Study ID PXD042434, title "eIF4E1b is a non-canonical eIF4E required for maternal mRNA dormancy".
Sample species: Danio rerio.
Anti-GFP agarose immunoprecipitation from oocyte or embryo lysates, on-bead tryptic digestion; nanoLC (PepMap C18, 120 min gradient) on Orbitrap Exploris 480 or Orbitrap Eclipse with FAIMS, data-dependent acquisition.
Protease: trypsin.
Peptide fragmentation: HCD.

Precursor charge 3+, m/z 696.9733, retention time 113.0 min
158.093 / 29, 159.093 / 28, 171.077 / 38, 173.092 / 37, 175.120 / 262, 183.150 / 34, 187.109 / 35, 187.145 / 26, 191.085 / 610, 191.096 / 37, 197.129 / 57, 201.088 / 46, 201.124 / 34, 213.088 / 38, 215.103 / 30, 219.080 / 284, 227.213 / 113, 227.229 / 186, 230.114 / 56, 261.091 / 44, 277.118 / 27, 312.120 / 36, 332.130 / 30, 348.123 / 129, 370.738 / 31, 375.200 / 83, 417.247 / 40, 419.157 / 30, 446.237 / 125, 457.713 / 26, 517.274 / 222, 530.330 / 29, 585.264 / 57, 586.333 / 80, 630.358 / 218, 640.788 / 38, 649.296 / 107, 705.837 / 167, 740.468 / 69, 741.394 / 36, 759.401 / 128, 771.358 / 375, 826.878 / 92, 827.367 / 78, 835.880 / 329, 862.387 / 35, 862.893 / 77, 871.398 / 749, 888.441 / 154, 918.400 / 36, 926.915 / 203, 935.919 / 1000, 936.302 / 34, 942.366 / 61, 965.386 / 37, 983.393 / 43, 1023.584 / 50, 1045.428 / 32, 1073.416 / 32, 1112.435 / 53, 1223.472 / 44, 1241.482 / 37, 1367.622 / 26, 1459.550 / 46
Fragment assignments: no assignments
Rank 1: none found
Observed mass: 2087.898 Da